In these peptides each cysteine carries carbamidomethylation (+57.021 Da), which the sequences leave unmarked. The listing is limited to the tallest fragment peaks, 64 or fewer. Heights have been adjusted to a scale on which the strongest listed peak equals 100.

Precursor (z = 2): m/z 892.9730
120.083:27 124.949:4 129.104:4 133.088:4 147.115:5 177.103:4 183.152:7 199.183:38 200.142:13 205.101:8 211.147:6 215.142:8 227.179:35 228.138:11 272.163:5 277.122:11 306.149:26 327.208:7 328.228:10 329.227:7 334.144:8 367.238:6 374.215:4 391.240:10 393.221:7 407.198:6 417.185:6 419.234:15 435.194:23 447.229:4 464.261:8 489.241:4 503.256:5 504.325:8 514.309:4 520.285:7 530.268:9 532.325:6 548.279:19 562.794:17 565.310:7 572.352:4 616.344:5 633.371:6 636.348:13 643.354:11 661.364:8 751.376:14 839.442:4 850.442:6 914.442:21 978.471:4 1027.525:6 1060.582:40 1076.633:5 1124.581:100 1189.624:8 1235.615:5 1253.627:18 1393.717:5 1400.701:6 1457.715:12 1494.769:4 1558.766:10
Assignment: ILTGFEPIYDATAM[+15.9949]VK
Confidence: 99%
Other possibilities: none close
Monoisotopic mass: 1783.9066 Da; Bonds covered: 13 of 15; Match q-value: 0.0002; Source protein: Glutamyl-tRNA(Gln) amidotransferase subunit A (gatA, A0A1D2L951); Location: 93-108; Species: Brochothrix thermosphacta; Measured neutral mass: 1783.931 Da
Peak assignments:
147.115,y1 +K
393.221,y3 +M[+15.9949]V
464.261,y4 +A
565.310,y5 +T
636.348,y6 +A
751.376,y7 +D
914.442,y8 +Y
1027.525,y9 +I
1124.581,y10 +P
562.794,y10^2
1253.627,y11 +E
1400.701,y12 +F
1457.715,y13 +G
1558.766,y14 +T
227.179,b2 +IL
328.228,b3 +T
532.325,b5 +GF
661.364,b6 +E
129.104,y1-18
447.229,y4-17
548.279,y5-17
572.352,y6-64
850.442,y8-64
1060.582,y10-64
1189.624,y11-64
1235.615,y11-18
1393.717,y13-64
1494.769,y14-64
367.238,b4-18
514.309,b5-18
643.354,b6-18
199.183,a2
504.325,a5
633.371,a6
177.103,internal GF-28
183.152,internal PI-28
205.101,internal GF
211.147,internal PI
215.142,internal LT
272.163,internal LTG
277.122,internal FE
306.149,internal TGF
334.144,internal GFE
374.215,internal PIY
419.234,internal LTGF
435.194,internal TGFE
489.241,internal PIYD
503.256,internal EPIY
120.083,imm(F)

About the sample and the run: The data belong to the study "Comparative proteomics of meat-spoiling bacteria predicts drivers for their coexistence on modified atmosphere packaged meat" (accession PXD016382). Experimental condition: material: bacterial cells; medium: meat simulation medium; time: exponential growth phase. Digested with trypsin. Spectra were acquired by HCD fragmentation; the instrument was Q Exactive HF-X.